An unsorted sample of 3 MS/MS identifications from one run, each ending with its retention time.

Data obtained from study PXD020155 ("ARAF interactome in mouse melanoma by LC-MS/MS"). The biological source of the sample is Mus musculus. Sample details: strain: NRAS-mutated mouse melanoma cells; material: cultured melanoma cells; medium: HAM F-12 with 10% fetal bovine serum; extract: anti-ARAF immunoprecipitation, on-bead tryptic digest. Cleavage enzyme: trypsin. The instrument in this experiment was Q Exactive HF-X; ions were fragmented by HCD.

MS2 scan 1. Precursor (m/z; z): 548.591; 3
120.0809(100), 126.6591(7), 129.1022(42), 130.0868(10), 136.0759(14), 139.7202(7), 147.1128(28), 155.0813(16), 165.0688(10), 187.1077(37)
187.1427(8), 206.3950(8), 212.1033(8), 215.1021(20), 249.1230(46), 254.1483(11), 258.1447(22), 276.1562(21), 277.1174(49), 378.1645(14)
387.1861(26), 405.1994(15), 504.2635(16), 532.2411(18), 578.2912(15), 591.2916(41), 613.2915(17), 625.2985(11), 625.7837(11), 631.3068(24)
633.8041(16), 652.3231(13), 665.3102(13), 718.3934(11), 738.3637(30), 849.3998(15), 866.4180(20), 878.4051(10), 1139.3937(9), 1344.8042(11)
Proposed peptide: FETPGVM[Oxidation]QFSVEEK
Match confidence: confident
Competing matches: none close
Ions assigned: y1 +K (147.1128), y2 +E (276.1562), y3 +E (405.1994), y4 +V (504.2635), y5 +S (591.2916), y6 +F (738.3637), y7 +Q (866.4180), y11++ (633.8041), b2 +FE (277.1174), b3 +T (378.1645), b5 +PG (532.2411), b6 +V (631.3068), y1-H2O (129.1022), y1-NH3 (130.0868), y2-H2O (258.1447), y3-H2O (387.1861), y7-NH3 (849.3998), y11-NH3++ (625.2985), b6-H2O (613.2915), a2 (249.1230), int. PG (155.0813), int. SV (187.1077), int. PGV (254.1483), F immonium (120.0809)
Elution time: 62.1 minutes

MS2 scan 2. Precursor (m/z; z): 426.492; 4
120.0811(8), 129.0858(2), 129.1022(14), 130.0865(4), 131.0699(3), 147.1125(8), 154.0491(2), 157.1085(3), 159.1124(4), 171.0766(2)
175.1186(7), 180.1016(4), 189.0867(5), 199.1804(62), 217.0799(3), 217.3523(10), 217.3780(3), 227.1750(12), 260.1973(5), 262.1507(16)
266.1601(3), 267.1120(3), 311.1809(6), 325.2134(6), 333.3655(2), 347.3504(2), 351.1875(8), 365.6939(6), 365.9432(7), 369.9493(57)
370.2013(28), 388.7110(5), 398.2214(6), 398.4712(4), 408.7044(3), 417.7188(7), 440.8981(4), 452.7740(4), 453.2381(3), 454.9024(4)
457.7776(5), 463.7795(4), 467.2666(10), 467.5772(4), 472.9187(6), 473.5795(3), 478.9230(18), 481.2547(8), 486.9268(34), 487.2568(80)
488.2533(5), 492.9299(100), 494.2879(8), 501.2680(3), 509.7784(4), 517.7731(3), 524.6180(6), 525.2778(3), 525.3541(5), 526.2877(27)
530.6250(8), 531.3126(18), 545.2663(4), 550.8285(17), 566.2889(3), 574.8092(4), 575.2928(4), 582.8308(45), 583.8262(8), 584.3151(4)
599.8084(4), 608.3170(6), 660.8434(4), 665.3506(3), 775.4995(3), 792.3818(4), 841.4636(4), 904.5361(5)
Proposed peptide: LLPGRPPRDRGPESR
Match confidence: confident
Competing matches: none close
Ions assigned: y1 +R (175.1186), y2 +S (262.1507), y5 +GPE (545.2663), y6++ +R (351.1875), y7++ +D (408.7044), y13+++ (492.9299), y13++++ (369.9493), y14+++ +L (530.6250), y14++++ (398.2214), b2 +LL (227.1750), y1-H2O (157.1085), y10-NH3++ (575.2928), a2 (199.1804), int. PGR (311.1809), y13++++ isotope (370.2013), y14++++ isotope (398.4712)
Elution time: 23.0 minutes

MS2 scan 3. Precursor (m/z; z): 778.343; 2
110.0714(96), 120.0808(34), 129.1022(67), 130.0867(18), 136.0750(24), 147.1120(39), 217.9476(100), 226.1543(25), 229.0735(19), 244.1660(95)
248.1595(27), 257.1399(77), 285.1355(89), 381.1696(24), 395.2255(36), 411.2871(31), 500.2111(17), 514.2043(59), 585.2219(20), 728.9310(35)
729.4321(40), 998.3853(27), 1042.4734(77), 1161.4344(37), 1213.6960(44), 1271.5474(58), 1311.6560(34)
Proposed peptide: HFNDPNSDAYFTK
Match confidence: confident
Competing matches: none close
Ions assigned: y1 +K (147.1120), y2 +T (248.1595), y3 +F (395.2255), y9 (1042.4734), y11 +ND (1271.5474), b2 +HF (285.1355), b4 +ND (514.2043), b9 (998.3853), b10 +Y (1161.4344), y1-H2O (129.1022), y1-NH3 (130.0867), b3-H2O (381.1696), a2 (257.1399), H immonium (110.0714), F immonium (120.0808), Y immonium (136.0750)
Elution time: 39.9 minutes